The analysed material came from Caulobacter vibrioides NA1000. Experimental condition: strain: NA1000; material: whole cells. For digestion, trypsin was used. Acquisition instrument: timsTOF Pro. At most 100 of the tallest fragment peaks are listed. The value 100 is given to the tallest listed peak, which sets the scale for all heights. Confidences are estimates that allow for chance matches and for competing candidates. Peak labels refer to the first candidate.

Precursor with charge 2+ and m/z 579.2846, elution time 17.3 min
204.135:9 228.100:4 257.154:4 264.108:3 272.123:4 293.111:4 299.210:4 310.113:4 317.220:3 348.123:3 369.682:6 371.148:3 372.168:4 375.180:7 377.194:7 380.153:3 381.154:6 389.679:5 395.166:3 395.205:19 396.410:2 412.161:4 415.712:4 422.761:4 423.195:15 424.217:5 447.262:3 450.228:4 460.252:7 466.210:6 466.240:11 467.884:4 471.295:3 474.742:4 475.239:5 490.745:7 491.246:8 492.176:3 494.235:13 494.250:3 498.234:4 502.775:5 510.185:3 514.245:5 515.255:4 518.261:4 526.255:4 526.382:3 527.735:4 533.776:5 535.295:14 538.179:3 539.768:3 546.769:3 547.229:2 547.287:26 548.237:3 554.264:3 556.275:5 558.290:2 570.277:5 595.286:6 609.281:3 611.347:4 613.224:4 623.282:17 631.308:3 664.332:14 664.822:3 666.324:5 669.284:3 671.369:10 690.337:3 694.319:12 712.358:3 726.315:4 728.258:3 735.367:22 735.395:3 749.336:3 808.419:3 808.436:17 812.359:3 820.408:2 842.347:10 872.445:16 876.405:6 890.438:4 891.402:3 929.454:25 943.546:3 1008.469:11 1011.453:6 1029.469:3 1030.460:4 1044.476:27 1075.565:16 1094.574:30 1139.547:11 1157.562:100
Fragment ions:
  204.135 y2 +GK
  317.220 y3 +L
  535.295 y5 +AM(+15.99)
  664.332 y6 +E
  735.367 y7 +A
  872.445 y8 +H
  929.454 y9 +G
  1044.476 y10 +D
  423.195 b4
  494.235 b5 +A
  623.282 b6 +E
  694.319 b7 +A
  1011.453 b10 +M(+15.99)LG
  299.210 y3-H2O
  471.295 y5-CH4SO
  518.261 y5-NH3
  808.436 y8-CH4SO
  890.438 b9-CH4SO
  395.205 a4
  466.240 a5
  595.286 a6
  666.324 a7
  547.287 p-CH4SO^2+
  570.277 p-H2O^2+
  1157.562 p
  272.123 internal AEA
  310.113 internal DGH
  348.123 internal EAM(+15.99)
  381.154 internal DGHA
  395.166 internal GHAE
Ranking:
1. LDGHAEAM(+15.99)LGK	0.99
Formula: C48H80N14O17S | Calculated monoisotopic mass: 1156.5547 Da | Mass error: -0.0 ppm | Backbone bonds with an ion: 10 of 10 | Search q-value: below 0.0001 | Protein's organism: Caulobacter vibrioides | Observed mass: 1156.555 Da